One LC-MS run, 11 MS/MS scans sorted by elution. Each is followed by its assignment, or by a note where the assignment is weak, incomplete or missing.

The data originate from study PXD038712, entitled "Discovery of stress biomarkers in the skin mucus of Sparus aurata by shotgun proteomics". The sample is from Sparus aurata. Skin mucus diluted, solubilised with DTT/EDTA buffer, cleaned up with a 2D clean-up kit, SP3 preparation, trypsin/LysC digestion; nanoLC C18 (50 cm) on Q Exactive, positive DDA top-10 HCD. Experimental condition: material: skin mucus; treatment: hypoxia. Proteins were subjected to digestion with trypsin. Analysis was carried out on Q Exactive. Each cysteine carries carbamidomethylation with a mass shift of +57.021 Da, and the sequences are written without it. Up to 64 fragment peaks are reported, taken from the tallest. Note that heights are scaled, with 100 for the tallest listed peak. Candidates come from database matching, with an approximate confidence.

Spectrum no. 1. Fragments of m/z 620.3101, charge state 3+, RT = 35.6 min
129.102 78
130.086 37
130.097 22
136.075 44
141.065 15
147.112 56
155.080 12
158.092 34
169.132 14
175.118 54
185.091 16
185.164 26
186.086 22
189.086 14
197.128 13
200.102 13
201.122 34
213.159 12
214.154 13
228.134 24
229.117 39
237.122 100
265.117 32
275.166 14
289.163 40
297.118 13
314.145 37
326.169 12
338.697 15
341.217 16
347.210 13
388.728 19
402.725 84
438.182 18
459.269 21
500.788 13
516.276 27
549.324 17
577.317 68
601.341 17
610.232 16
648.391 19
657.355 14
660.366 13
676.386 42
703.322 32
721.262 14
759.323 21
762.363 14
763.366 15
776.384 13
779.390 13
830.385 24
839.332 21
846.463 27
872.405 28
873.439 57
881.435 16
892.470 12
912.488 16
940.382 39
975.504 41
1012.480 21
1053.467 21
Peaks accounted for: none
Best match: not identified

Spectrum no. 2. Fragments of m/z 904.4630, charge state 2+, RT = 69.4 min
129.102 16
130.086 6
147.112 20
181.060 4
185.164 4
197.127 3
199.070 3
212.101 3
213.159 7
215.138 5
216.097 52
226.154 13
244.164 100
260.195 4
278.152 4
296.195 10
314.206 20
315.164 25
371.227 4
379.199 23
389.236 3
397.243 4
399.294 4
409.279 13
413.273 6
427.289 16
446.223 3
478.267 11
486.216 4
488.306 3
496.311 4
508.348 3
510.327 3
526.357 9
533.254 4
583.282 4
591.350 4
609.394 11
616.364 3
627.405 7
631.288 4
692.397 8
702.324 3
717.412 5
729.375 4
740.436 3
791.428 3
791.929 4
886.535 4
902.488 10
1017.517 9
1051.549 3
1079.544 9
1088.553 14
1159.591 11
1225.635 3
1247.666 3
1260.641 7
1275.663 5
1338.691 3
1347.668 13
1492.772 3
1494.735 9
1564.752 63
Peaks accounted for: 129.102 (y1-H2O); 130.086 (y1-NH3); 147.112 (y1); 199.070 (a2); 226.154 (y2-H2O); 244.164 (y2); 446.223 (y4); 486.216 (int. PVSSD); 533.254 (y5); 583.282 (b5); 729.375 (y7); 791.428 (y15²⁺); 791.929 (y15²⁺ M+1); 1051.549 (a10); 1079.544 (b10); 1225.635 (y12); 1247.666 (a12); 1275.663 (b12); 1564.752 (b15)
Best match: (pyro)-QDISRPQLSAPVSSDPK
Probability correct: 0.90
Formula: C77H126N22O28
Intensity explained: 42%
Protein's organism: Sparus aurata

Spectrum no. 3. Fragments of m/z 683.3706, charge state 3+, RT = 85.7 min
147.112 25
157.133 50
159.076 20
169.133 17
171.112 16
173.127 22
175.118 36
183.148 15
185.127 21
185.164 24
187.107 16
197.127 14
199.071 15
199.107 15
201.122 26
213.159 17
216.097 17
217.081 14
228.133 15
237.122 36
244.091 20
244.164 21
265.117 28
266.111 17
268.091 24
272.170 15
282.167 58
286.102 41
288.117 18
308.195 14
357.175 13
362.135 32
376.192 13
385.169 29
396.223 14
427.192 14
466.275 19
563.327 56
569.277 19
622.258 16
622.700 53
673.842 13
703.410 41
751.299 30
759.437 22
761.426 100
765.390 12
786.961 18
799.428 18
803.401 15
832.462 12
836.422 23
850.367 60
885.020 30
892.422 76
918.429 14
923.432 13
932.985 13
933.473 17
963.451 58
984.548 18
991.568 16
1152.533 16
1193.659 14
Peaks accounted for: 175.118 (y1); 266.111 (b3-NH3); 272.170 (y2); 282.167 (y5²⁺); 308.195 (int. PLP); 357.175 (int. SAPT); 396.223 (b4); 427.192 (int. PGSGQ); 466.275 (y4); 563.327 (y5); 703.410 (b7); 761.426 (y7); 832.462 (y8)
Best match: QGPLPPLPGSGQSAPTPPPPR
Probability correct: 0.90
Formula: C92H146N26O27
Intensity explained: 25%
Protein's organism: Sparus aurata

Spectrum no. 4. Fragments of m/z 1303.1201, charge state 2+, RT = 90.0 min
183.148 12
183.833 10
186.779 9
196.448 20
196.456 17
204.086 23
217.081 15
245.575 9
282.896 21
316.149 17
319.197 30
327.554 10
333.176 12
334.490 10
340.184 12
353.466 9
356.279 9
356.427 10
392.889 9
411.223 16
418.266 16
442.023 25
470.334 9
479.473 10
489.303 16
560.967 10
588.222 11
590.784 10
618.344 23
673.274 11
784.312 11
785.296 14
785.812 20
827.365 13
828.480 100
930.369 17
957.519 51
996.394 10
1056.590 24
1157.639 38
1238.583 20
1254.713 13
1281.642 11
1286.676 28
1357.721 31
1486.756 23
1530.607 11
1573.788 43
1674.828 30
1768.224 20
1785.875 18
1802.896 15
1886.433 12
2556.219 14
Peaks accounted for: none
Best match: unidentified

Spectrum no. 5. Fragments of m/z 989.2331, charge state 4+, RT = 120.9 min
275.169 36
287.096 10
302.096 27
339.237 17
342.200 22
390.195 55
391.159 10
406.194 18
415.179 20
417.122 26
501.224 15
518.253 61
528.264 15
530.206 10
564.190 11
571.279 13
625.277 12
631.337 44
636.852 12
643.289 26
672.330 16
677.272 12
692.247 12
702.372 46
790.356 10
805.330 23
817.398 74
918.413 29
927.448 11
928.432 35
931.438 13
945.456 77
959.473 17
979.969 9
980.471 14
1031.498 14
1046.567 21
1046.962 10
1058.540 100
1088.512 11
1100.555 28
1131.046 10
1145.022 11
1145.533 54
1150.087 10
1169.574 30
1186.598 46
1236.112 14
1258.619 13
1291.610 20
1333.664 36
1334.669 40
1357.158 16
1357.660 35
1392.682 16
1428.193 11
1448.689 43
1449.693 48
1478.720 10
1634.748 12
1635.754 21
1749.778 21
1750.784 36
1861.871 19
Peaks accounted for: none
Best match: none found

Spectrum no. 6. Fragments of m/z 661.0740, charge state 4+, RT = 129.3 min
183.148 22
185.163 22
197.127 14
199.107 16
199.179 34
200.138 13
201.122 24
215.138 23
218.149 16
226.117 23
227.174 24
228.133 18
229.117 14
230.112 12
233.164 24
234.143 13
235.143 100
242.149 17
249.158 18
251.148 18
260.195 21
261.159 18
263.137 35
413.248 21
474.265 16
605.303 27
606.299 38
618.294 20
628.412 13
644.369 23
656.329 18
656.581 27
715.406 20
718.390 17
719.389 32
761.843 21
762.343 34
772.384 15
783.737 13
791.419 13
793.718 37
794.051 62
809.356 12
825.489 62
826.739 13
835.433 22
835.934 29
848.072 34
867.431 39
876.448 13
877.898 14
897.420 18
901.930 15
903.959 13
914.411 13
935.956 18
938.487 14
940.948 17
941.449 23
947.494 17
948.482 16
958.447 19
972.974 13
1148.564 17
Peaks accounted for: 235.143 (a2); 242.149 (int. GAL); 260.195 (y2); 263.137 (b2); 644.369 (y7); 715.406 (y8); 793.718 (y21³⁺); 794.051 (y21³⁺ M+1); 835.433 (y16-CH4SO²⁺); 835.934 (y16-CH4SO²⁺ M+1); 848.072 (y22³⁺); 867.431 (y16²⁺); 903.959 (y17-CH4SO²⁺); 935.956 (y17²⁺)
Best match: VYLEEHHPDRVQEFM(ox)AGAQGALK
Probability correct: 0.90
Formula: C116H177N33O36S
Intensity explained: 32%
Protein's organism: Sparus aurata

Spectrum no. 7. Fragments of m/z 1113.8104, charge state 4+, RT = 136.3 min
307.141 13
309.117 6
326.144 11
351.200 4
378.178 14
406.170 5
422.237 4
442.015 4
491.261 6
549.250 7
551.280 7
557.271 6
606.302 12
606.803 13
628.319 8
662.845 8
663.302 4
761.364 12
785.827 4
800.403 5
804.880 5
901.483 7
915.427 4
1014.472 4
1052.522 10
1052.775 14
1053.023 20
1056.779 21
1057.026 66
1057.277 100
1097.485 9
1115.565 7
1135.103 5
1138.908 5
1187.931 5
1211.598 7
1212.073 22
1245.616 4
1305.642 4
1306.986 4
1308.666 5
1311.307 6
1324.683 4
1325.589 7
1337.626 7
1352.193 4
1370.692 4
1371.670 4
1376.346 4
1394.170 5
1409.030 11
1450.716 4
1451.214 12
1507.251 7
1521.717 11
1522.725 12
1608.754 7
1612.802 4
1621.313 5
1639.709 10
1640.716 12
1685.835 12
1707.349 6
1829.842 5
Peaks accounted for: none
Best match: unidentified

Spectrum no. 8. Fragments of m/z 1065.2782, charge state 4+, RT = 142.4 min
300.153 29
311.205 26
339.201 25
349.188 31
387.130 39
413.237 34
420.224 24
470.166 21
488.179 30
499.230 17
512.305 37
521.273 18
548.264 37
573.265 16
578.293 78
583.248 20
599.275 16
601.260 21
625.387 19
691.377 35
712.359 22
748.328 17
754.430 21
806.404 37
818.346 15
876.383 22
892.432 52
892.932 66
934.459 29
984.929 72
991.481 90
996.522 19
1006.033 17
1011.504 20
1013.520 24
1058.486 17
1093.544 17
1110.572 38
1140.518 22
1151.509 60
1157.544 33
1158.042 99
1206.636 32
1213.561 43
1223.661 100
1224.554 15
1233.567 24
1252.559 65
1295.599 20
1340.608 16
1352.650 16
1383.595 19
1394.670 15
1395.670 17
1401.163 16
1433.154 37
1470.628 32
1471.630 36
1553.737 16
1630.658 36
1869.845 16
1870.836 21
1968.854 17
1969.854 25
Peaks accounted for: 300.153 (b3); 548.264 (y5); 1013.520 (b10); 1093.544 (b11-NH3); 1110.572 (b11); 1140.518 (y19²⁺); 1151.509 (y10); 1224.554 (y21-H2O²⁺); 1233.567 (y21²⁺); 1340.608 (y23²⁺); 1401.163 (y25-CH4SO²⁺); 1433.154 (y25²⁺)
Best match: AVENINSTIAPALVGQDVSVVEQERIDQMM(ox)LDLDGTENK
Probability correct: 0.50
Next best: AVENINSTIAPALVGQDVSVVEQERIDQM(ox)MLDLDGTENK (prob. 0.05)
Same sequence; the site is what is uncertain.
Further peaks fit a co-eluting peptide: IVAEVLEQNNLPGAICSMTCGGADIGTAMAK, charge 3, m/z 1064.51; its peaks: 349.188 (y3); 413.237 (b4); 420.224 (y4); 512.305 (b5); 521.273 (y5); 578.293 (y6); 625.387 (b6); 691.377 (y7); 754.430 (b7); 806.404 (y8); 934.459 (y10); 991.481 (y11); 996.522 (b9); 1223.661 (b11); 1252.559 (y13); 1383.595 (y14); 1470.628 (y15); 1630.658 (y16); 1968.854 (y20)

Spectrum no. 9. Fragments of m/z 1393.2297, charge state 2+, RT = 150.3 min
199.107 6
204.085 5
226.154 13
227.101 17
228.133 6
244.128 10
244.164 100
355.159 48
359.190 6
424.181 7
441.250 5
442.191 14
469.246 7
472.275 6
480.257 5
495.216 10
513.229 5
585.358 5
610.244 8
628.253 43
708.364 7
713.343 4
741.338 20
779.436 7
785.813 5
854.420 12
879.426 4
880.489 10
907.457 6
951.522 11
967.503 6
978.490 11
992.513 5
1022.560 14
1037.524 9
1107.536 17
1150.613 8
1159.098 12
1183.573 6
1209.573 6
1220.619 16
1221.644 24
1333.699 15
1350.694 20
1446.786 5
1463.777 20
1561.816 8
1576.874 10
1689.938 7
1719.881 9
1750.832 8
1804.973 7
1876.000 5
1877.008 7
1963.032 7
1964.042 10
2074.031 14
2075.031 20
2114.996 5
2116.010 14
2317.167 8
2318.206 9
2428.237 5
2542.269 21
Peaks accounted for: 199.107 (int. PE-CO); 226.154 (y2-H2O); 227.101 (int. PE); 244.128 (int. AAT); 244.164 (y2); 355.159 (int. PEQ); 359.190 (y3); 441.250 (a4); 442.191 (int. PEQS); 469.246 (b4); 472.275 (y4); 513.229 (int. PEQSA); 585.358 (y5); 628.253 (int. PEQSAD); 779.436 (y7); 880.489 (y8); 951.522 (y9); 1022.560 (y10); 1150.613 (y11); 1159.098 (y22²⁺); 1209.573 (b11); 1221.644 (y12); 1350.694 (y13); 1463.777 (y14); 1576.874 (y15); 1689.938 (y16); 1804.973 (y17); 1876.000 (y18); 1877.008 (y18 M+1); 1963.032 (y19); 1964.042 (y19 M+1); 2317.167 (y22); 2542.269 (b24)
Best match: (pyro)-QMLLPEQSADLLLEAQAATGHIIDPK
Probability correct: 0.99
Formula: C123H201N31O40S
Intensity explained: 64%
Protein's organism: Sparus aurata

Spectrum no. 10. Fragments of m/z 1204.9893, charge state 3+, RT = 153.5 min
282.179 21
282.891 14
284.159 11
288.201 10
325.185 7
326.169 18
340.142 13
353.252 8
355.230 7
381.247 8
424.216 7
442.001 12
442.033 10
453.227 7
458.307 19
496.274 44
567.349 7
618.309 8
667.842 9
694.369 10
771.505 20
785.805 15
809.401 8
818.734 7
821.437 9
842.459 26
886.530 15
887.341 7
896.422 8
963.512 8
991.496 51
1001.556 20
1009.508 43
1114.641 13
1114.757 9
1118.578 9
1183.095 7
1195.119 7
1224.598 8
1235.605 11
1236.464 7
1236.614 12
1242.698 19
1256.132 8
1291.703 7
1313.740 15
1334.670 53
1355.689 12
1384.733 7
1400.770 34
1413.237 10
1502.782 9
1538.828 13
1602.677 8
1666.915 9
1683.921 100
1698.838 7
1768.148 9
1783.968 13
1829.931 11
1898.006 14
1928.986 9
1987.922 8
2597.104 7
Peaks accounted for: none
Best match: no peptide assigned

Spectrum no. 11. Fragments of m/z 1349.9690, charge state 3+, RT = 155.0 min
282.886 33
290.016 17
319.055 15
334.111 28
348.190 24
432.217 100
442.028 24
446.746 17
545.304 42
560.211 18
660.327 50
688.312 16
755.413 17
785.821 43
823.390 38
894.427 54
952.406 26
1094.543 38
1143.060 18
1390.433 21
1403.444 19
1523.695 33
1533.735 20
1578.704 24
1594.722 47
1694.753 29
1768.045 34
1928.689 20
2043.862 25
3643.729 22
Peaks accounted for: none
Best match: unassigned